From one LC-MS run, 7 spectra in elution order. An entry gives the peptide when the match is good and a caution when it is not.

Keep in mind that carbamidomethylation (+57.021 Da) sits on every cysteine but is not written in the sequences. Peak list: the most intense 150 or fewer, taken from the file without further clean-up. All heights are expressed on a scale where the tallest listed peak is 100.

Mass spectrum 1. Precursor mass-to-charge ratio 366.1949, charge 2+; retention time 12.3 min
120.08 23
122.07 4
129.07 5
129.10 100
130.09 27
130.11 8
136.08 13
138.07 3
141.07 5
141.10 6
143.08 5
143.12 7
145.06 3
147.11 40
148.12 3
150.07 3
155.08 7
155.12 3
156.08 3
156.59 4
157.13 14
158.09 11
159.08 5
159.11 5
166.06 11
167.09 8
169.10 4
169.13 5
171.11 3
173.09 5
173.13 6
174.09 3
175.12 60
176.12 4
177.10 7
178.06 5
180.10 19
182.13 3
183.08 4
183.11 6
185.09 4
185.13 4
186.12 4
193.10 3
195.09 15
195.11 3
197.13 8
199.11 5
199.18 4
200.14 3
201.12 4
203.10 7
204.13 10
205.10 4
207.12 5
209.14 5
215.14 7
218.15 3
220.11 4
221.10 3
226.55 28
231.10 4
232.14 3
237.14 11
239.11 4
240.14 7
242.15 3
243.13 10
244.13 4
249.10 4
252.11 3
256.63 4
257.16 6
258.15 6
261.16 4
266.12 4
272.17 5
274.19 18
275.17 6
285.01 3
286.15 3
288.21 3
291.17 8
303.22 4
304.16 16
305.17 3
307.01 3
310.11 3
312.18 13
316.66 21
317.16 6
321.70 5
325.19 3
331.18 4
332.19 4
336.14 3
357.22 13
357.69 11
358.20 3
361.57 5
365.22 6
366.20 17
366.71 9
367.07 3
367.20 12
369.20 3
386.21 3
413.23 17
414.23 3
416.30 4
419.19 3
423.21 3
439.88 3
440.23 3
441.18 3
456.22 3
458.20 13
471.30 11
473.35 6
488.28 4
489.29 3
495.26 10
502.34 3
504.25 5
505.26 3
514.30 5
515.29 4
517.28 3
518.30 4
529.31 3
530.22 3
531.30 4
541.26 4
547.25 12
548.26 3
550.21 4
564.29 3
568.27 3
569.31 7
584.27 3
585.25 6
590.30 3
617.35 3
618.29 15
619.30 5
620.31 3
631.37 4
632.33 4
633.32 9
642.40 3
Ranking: not identified

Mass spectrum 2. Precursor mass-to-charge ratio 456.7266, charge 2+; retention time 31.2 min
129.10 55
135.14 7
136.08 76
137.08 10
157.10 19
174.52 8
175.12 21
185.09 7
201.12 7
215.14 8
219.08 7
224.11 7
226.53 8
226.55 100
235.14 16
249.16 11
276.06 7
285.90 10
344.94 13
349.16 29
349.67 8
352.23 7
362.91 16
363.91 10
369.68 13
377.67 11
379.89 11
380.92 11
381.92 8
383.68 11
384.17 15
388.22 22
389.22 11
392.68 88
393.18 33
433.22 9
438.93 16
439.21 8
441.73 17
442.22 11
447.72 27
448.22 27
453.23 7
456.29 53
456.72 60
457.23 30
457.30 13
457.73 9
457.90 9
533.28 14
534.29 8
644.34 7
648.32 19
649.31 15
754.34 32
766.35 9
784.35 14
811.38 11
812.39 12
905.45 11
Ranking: no peptide assigned

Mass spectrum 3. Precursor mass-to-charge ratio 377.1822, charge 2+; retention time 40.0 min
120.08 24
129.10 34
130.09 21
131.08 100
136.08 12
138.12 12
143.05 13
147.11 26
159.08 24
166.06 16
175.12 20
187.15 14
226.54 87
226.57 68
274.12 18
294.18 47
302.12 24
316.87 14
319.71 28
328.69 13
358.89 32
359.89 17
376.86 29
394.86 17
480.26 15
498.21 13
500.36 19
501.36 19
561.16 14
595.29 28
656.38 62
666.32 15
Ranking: none found

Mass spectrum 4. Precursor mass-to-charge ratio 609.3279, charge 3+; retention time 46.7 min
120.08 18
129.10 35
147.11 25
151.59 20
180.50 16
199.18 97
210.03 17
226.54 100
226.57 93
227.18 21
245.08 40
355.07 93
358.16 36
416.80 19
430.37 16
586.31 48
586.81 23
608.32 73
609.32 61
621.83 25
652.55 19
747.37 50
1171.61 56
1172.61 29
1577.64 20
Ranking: {"LIDELAPAQKGPMVTDK": 0.90}
Mods: none
Chemical formula: C80H136N20O26S
Monoisotopic mass: 1824.9655 Da
Error: -2.0 ppm
Matched intensity: 48%
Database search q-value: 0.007
Protein match: malate synthase (FOMPIDRAFT_1021806, S8FTN2)
Annotated peaks: 199.18: a2; 609.32: precursor^3; 1171.61: y11; 747.37: y7; 586.31: y11^2; 358.16: int. IDE; 129.10: y1-H2O; 1172.61: y11 M+1; 621.83: y12^2; 147.11: y1; 586.81: y11^2 M+1; 227.18: b2

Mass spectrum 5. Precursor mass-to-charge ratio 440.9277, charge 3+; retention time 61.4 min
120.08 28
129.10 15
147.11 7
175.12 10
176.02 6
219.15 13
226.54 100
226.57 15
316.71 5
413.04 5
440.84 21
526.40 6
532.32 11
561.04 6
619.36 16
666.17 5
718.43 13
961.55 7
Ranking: {"VFIDKVSPFIR": 0.95}
Mods: none
Chemical formula: C64H101N15O15
Monoisotopic mass: 1319.7602 Da
Error: +0.8 ppm
Matched intensity: 34%
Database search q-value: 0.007
Annotated peaks: 120.08: immonium F; 619.36: y5; 718.43: y6; 219.15: a2; 532.32: y4; 175.12: y1; 961.55: y8

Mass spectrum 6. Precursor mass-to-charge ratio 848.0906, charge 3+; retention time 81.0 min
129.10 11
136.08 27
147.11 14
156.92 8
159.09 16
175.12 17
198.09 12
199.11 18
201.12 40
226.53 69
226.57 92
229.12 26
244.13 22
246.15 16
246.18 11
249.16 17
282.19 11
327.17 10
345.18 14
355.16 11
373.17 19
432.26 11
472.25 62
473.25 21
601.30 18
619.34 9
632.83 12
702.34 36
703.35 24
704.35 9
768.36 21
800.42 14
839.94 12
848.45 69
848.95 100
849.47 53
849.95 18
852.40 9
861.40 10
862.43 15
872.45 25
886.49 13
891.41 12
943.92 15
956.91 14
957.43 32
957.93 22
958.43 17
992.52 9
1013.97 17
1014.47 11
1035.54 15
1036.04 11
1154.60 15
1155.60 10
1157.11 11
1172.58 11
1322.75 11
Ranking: no confident match

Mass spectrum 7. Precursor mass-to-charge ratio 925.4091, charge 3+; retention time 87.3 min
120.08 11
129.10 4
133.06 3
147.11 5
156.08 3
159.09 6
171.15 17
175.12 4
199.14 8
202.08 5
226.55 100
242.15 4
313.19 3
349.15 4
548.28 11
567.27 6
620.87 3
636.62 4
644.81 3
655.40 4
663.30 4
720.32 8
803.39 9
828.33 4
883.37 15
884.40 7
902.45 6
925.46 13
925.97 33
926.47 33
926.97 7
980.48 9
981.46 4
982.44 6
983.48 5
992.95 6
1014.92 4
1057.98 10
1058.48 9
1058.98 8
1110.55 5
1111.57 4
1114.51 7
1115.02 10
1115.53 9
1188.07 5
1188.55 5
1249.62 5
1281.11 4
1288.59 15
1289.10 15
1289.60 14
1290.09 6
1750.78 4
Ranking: unknown

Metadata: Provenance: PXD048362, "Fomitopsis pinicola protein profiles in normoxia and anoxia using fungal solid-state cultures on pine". The sample was obtained from Fomitopsis pinicola. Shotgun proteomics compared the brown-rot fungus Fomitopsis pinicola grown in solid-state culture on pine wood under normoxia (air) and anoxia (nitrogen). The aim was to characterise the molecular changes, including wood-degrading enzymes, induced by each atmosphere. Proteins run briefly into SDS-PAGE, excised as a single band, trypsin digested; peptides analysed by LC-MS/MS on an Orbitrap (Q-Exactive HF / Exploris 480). Digestion protease: trypsin. What were the spectra measured on? Orbitrap Exploris 480.